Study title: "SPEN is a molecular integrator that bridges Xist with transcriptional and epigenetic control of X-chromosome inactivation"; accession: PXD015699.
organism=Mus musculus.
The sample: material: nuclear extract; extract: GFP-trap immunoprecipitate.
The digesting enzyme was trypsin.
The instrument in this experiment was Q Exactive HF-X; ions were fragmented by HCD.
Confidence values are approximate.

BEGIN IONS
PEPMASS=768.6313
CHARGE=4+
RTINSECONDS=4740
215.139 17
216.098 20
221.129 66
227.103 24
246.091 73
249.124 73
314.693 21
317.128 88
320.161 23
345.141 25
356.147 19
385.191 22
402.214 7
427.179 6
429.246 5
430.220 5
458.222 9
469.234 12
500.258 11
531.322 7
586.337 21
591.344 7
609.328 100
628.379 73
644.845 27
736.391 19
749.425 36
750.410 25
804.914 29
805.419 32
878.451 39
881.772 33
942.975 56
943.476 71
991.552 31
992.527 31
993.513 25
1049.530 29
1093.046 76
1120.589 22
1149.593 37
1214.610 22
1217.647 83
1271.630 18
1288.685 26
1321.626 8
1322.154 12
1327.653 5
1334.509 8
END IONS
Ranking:
  MNALTNELSNVEFHCGRAEDLVPGLVSR, probability 90%
PTMs: none
Chemical formula: C130H211N39O43S2
Monoisotopic mass: 3070.4964 Da
Share of listed intensity explained: 44%
Protein match: tRNA (uracil-5-)-methyltransferase homolog A (Trmt2a, Q8BNV1)
Location: 462-489
Organism: Mus musculus
Stretches of unproven order: M1-N2, L4-E7, N10-V11, C15-V22, G24-R28
Labelled peaks: 531.322 -> y5, 628.379 -> y6, 314.693 -> y6(2+), 736.391 -> y14(2+), 804.914 -> y15(2+), 878.451 -> y16(2+), 942.975 -> y17(2+), 1049.530 -> y19(2+), 1093.046 -> y20(2+), 1149.593 -> y21(2+), 246.091 -> b2, 317.128 -> b3, 345.141 -> int TNE, 458.222 -> int LTNE, 805.419 -> y15(2+)+i, 943.476 -> y17(2+)+i